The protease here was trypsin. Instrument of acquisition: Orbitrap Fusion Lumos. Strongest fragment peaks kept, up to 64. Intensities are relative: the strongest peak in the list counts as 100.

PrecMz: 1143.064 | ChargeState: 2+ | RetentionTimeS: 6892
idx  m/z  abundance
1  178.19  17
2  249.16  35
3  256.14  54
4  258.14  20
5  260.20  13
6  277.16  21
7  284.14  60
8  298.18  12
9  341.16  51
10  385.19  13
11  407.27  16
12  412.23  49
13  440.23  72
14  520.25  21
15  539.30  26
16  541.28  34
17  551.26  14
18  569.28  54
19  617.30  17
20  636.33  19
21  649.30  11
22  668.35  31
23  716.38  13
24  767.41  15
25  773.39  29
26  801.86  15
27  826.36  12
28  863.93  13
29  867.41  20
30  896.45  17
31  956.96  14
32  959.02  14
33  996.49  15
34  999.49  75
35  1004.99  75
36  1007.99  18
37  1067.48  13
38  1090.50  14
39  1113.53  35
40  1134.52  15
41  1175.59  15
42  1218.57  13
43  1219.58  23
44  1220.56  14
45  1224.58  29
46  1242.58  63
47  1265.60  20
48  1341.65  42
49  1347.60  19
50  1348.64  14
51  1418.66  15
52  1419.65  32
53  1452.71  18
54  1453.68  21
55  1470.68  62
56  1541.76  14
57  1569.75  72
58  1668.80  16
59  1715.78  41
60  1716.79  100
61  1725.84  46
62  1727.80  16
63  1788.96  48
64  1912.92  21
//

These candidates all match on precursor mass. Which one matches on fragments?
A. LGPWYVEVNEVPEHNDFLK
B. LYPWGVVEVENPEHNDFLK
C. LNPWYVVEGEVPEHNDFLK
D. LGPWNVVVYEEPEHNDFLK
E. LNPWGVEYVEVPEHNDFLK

B. Matched b and y ion counts: 10 for A, 16 for B, 5 for C, 5 for D and 5 for E.

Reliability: very high, 99%
Peak labels: a2 = 249.16; y2 = 260.20; b2 = 277.16; int PWG = 341.16; y3 = 407.27; int PWGV = 440.23; int PWGVV = 539.30; b5 = 617.30; y5 = 636.33; b6 = 716.38; y6 = 773.39; y17-NH3²⁺ = 996.49; y8 = 999.49; y17²⁺ = 1004.99; y9 = 1113.53; y10-H2O = 1224.58; y10 = 1242.58; y11 = 1341.65; y12-NH3 = 1453.68; y12 = 1470.68; y13 = 1569.75; y14 = 1668.80; y15 = 1725.84